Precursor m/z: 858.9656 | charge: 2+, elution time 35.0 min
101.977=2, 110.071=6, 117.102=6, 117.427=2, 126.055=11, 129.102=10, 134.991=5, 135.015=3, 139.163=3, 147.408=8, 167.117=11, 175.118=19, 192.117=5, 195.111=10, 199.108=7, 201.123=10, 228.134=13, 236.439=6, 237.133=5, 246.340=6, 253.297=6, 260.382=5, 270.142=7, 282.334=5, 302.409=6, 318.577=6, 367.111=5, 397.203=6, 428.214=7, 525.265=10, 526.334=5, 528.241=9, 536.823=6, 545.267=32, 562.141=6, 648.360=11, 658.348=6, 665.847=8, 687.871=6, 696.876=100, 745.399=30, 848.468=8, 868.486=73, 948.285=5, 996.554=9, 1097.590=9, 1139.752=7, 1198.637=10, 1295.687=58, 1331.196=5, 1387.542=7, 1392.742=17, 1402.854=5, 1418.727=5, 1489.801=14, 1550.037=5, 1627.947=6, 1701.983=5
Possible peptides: {"VQPPPTTQPLLPGSER": "very high"}
PTMs: none
Elemental formula: C76H125N21O24
Calculated mass: 1715.9206 Da
Observed mass: 1715.917 Da
Stretches of unproven order: V1-Q2, P9-L10, P12-E15
Fragment assignments: 175.118 y1 +R, 545.267 y5, 658.348 y6 +L, 868.486 y8 +PL, 996.554 y9 +Q, 1097.590 y10 +T, 1198.637 y11 +T, 1295.687 y12 +P, 1392.742 y13 +P, 696.876 y13++, 1489.801 y14 +P, 745.399 y14++, 228.134 b2 +VQ, 528.241 y5-NH3, 687.871 y13-H2O++, 167.117 int. PP-CO, 195.111 int. PP, 199.108 int. PT, 428.214 int. PTTQ, 525.265 int. PPTTQ

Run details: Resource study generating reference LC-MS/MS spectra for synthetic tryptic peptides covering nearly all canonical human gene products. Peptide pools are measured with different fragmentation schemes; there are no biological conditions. Sample conditions: run type: standard. Fragmented by HCD. The sample consists of synthetic peptides.